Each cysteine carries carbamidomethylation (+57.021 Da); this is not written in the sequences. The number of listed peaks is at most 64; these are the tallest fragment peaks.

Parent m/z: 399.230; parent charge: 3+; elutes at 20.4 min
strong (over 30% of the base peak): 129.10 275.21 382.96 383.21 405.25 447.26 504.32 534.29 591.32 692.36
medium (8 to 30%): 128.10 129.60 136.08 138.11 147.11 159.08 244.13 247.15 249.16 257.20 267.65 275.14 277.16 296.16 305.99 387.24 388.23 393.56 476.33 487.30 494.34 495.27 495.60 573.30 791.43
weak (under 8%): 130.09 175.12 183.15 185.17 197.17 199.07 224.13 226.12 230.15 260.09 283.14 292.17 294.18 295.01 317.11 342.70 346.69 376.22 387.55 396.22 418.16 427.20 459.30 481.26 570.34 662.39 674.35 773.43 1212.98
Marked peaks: 147.11 (y1), 275.21 (y2), 138.11 (y2^2), 447.26 (y4), 224.13 (y4^2), 534.29 (y5), 267.65 (y5^2), 591.32 (y6), 296.16 (y6^2), 692.36 (y7), 346.69 (y7^2), 791.43 (y8), 396.22 (y8^2), 292.17 (b2), 405.25 (b3), 504.32 (b4), 662.39 (b6), 129.10 (y1-H2O), 130.09 (y1-NH3), 257.20 (y2-H2O), 129.60 (y2-NH3^2), 573.30 (y6-H2O), 674.35 (y7-H2O), 773.43 (y8-H2O), 275.14 (b2-NH3), 387.24 (b3-H2O), 388.23 (b3-NH3), 487.30 (b4-NH3), 294.18 (b5-H2O^2), 476.33 (a4), 393.56 (precursor-NH3^3), 159.08 (int. TG), 244.13 (int. DK), 249.16 (int. YI-CO), 260.09 (int. SGD), 277.16 (int. YI), 317.11 (int. GSGD), 136.08 (imm Y)
ID: KYIVTGSGDKK (prob. 0.99)
Modified residues: none
Theoretical neutral mass: 1194.6608 Da
Matched intensity: 74%
Backbone bonds with an ion: 8 of 10
Observed mass: 1194.668 Da

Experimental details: The sample was prepared from Homo sapiens. Method used for fragmentation: HCD.